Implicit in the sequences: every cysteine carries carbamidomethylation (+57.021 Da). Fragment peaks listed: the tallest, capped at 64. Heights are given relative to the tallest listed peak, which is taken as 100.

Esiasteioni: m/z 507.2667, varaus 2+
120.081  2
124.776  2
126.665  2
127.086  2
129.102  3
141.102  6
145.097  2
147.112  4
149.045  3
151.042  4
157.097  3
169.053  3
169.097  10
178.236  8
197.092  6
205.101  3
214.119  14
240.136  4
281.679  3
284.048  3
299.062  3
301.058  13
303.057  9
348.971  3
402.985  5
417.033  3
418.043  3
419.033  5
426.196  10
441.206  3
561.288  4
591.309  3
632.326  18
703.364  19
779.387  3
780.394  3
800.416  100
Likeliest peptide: VNPAAADVEK
ID confidence: high
Modified residues: none; Molecular formula: C43H72N12O16; Theoretical neutral mass: 1012.5189 Da; Protein: Large ribosomal subunit protein P2 (LOC113502816, A0A7E5WJL7); Protein positions: 16-25; Precursor neutral mass: 1012.519 Da; Residues the ladder does not order: V1-N2, A6-E9
Identified fragments:
y(1)	147.112
y(5)	561.288
y(6)	632.326
y(7)	703.364
y(8)	800.416
b(2)	214.119
y(1)-H2O	129.102
b(2)-NH3	197.092
PA-CO internal	141.102
PA internal	169.097
PAA internal	240.136
PAAAD internal	426.196

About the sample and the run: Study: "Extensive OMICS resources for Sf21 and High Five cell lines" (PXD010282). Species in the dataset: Spodoptera frugiperda and Trichoplusia ni. The sample: strain: High Five; material: cells; extract: tryptic peptides, high pH reversed-phase prefractionated; method: MaxQuant Andromeda peak list, HCD FTMS. Digestion of the proteins employed trypsin. The software merged each recognised isotope cluster into one peak at charge 1.